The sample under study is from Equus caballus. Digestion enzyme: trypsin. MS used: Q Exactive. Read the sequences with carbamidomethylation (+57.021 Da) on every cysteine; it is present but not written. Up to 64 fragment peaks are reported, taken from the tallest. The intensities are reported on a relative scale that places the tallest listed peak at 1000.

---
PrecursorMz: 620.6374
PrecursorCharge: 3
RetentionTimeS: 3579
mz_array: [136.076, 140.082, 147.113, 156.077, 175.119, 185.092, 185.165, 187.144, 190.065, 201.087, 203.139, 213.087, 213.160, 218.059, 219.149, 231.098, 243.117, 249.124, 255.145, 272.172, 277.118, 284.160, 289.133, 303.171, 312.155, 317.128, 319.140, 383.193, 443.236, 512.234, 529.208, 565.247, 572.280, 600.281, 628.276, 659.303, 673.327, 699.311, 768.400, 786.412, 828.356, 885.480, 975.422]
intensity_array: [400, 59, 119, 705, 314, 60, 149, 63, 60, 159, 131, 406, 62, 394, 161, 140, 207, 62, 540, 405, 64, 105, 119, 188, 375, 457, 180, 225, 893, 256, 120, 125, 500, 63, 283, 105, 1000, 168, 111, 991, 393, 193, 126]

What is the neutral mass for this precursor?
1858.890 Da, found by subtracting 1.00728 from the m/z and multiplying the difference by 3.

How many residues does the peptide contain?
It contains 17 residues.

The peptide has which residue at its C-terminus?
The residue is arginine (R).

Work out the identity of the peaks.
ion	m/z
y1	175.119
y2	272.172
y4	443.236
y5	572.280
y6	673.327
y7	786.412
y8	885.480
b2	218.059
b3	317.128
b5	529.208
b6	628.276
b7	699.311
b8	828.356
b9	975.422
y2-NH3	255.145
y7-H2O	768.400
a2	190.065
a3	289.133
a6	600.281
int PD-CO	185.092
int VL-CO	185.165
int AE	201.087
int PD	213.087
int VL	213.160
int TE	231.098
int EF-CO	249.124
int EF	277.118
int VPD	312.155
int PDVA	383.193
int PDVAE	512.234
int PDVAEF	659.303

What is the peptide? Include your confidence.
CGVPDVAEFVLTEGNPR [99%]

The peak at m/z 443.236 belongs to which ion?
m/z: 443.236 | Ion: y4 | Description: the last 4 residues (GNPR), charge 1+